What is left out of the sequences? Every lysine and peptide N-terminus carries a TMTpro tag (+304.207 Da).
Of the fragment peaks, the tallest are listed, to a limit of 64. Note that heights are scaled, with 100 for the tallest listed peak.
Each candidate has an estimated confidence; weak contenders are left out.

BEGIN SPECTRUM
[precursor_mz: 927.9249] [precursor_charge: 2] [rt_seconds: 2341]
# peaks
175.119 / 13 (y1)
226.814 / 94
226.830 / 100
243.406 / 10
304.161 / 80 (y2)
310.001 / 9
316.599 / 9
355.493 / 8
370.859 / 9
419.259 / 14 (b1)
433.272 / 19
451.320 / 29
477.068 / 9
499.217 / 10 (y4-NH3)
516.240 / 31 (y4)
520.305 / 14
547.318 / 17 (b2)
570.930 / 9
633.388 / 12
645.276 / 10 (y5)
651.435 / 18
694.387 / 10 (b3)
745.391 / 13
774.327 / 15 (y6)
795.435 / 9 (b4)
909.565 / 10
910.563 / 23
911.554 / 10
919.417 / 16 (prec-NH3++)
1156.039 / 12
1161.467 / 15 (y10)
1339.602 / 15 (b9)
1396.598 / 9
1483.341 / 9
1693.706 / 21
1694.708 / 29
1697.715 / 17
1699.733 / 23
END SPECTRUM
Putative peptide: NQFTGNDEEPDER
Posterior probability: 99%
Monoisotopic mass: 1853.8352 Da; Explained intensity: 33%; Observed mass: 1853.835 Da; Order not shown by the fragments: G5-D7, P10-D11

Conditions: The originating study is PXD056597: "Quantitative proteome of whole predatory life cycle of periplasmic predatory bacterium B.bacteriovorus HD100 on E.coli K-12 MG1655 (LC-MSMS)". The biological material was derived from Bdellovibrio bacteriovorus HD100. Sample conditions: strain: HD100 and K-12 MG1655; material: cell pellet; genotype: wild type; medium: Ca/HEPES buffer. Proteolytic enzyme: trypsin. Spectrometer: Orbitrap Fusion Lumos.